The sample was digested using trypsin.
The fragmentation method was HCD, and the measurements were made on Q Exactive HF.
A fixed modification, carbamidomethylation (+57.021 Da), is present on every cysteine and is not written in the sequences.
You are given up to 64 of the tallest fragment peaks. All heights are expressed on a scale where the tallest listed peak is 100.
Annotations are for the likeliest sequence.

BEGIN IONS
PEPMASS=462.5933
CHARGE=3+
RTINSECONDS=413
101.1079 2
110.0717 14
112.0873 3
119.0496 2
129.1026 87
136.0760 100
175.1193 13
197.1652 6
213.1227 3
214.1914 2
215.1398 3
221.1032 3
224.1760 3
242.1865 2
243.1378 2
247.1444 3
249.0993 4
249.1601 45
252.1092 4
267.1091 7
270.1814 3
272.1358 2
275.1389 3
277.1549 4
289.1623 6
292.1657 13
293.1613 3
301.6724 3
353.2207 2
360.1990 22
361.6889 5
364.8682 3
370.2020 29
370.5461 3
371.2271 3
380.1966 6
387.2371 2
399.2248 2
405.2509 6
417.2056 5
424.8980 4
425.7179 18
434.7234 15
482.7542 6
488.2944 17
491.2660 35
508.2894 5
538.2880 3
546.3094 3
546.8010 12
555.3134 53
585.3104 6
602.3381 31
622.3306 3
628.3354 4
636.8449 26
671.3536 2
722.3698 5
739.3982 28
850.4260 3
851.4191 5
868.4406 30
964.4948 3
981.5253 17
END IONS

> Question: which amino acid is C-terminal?
That is arginine (R).

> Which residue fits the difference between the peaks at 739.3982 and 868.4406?
The gap equals 129.0424 and corresponds to glutamate (E), which has a residue mass of 129.0426.

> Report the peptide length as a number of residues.
11 amino acid residues.

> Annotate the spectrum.
101.1079: K immonium, 110.0717: H immonium, 112.0873: R-NH3 immonium, 136.0760: Y immonium, 175.1193: y1, 214.1914: internal KI-CO, 242.1865: internal KI, 249.0993: internal EH-H2O, 249.1601: a2, 252.1092: internal HN, 267.1091: internal EH, 272.1358: y2-NH3, 277.1549: b2, 289.1623: y2, 292.1657: internal YK, 293.1613: y5-NH3++, 301.6724: y5++, 353.2207: internal KIE-H2O, 360.1990: y3, 361.6889: y6-NH3++, 370.2020: y6++, 370.5461: y9+++, 371.2271: internal KIE, 380.1966: internal IEH, 387.2371: b3-H2O, 405.2509: b3, 424.8980: y10+++, 425.7179: y7-H2O++, 434.7234: y7++, 482.7542: y8-NH3++, 488.2944: y4, 491.2660: y8++, 508.2894: internal KIEH, 546.3094: y9-H2O++, 546.8010: y9-NH3++, 555.3134: y9++, 585.3104: y5-NH3, 602.3381: y5, 628.3354: y10-NH3++, 636.8449: y10++, 722.3698: y6-NH3, 739.3982: y6, 850.4260: y7-H2O, 851.4191: y7-NH3, 868.4406: y7, 964.4948: y8-NH3, 981.5253: y8

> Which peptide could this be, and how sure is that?
- LYKIEHNKANR: almost certain